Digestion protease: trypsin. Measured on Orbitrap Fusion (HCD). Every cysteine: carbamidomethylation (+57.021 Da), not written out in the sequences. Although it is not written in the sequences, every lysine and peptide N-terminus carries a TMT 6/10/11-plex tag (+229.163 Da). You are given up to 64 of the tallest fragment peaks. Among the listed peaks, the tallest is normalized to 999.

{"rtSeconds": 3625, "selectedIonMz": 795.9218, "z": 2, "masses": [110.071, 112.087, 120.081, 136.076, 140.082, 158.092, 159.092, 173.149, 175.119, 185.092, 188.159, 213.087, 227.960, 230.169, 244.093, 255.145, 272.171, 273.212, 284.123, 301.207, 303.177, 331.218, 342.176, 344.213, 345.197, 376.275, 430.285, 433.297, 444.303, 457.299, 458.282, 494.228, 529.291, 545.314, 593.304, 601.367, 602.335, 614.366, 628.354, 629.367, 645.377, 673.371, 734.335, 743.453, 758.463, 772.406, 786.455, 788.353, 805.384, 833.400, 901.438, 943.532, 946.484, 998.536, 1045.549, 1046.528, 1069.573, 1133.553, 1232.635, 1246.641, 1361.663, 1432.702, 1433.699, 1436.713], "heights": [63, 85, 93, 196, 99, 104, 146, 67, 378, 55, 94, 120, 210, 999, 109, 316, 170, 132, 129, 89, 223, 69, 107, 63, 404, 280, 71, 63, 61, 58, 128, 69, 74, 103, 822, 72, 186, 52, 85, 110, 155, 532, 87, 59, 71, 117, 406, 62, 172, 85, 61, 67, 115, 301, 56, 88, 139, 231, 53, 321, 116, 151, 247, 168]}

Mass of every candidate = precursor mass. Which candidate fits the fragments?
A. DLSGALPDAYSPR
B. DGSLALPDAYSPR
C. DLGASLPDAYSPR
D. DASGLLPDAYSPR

A, that is, DLSGALPDAYSPR. Totals of matched b and y ions: 16 for A, 12 for B, 13 for C and 11 for D.

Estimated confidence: very high
Ions assigned: 112.087 is imm(R-17) | 136.076 is imm(Y) | 158.092 is y1-17 | 175.119 is y1 | 185.092 is SP internal | 213.087 is PD internal | 230.169 is intact tag | 255.145 is y2-17 | 272.171 is y2 | 284.123 is PDA internal | 342.176 is y3-17 | 345.197 is b1 | 430.285 is a2 | 458.282 is b2 | 545.314 is b3 | 593.304 is y5 | 602.335 is b4 | 645.377 is a5 | 673.371 is b5 | 758.463 is a6 | 786.455 is b6 | 788.353 is y7-17 | 805.384 is y7 | 901.438 is y8-17 | 998.536 is b8 | 1046.528 is y10 | 1069.573 is b9 | 1133.553 is y11 | 1232.635 is b10 | 1246.641 is y12